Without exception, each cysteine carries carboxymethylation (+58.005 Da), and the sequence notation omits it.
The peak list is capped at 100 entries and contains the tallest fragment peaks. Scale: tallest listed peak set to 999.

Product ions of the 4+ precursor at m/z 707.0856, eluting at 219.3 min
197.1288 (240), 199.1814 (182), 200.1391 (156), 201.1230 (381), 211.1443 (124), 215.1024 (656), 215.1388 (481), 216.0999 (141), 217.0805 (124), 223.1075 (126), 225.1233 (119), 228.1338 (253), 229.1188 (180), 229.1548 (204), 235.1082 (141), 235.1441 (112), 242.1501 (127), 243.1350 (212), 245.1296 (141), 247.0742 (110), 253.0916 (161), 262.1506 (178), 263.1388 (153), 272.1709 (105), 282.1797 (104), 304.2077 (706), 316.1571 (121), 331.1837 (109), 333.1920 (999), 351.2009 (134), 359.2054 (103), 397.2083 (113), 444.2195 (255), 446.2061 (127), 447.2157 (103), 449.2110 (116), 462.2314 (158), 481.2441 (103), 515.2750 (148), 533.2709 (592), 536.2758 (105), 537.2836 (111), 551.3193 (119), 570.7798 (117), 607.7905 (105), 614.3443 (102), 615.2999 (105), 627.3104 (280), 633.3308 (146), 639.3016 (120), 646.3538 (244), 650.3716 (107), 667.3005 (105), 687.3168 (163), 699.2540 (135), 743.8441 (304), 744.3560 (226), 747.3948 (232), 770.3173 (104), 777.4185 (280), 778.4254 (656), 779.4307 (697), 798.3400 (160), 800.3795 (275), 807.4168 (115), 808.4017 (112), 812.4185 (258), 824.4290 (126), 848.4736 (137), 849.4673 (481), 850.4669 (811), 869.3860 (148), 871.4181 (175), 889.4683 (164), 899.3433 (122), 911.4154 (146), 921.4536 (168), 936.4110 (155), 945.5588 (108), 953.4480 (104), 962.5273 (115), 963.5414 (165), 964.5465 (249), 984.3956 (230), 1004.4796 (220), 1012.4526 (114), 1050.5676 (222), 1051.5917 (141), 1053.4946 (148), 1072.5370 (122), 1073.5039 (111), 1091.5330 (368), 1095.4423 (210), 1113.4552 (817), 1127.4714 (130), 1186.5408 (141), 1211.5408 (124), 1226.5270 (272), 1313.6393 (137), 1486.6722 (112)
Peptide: VDTVN(deam)HMADELINSGHSDAATIAEWK, probability 0.95
Modifications: deamidation on N5
Calculated monoisotopic mass: 2824.2974 Da
Precursor mass error: +5.6 ppm
Intensity explained: 35%
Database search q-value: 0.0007
From protein: Spectrin beta chain (SPTBN1, U3CSG0)
Organism: Callithrix jacchus
Precursor neutral mass: 2824.313 Da
Order not fixed by the main ion series: V1-D2, T3-H6, N13-H16, W25-K26
Peak annotations:
- 215.10: b2+
- 223.11: y3-NH3++
- 333.19: y2+
- 397.21: b4-H2O+
- 444.22: y3-H2O+
- 462.23: y3+
- 533.27: y4+
- 639.30: a6+
- 646.35: y5+
- 667.30: b6+
- 743.84: y14++
- 747.39: y6+
- 798.34: b7+
- 800.38: y15++
- 869.39: b8+
- 889.47: y8+
- 911.42: b17++
- 921.45: y17++
- 984.40: b9+
- 1004.48: y9+
- 1073.50: y10-H2O+
- 1091.53: y10+
- 1095.44: b10-H2O+
- 1113.46: b10+
- 1211.54: y11-NH3+
- 1226.53: b11+
- 1486.67: y14+

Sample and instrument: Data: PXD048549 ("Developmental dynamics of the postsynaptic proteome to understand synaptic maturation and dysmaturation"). The study's record names Callithrix jacchus and Mus musculus. Conditions of this sample: health: normal; time: adult; extract: postsynaptic density fraction. enzyme=trypsin. Run on Q Exactive HF-X, fragmented with HCD.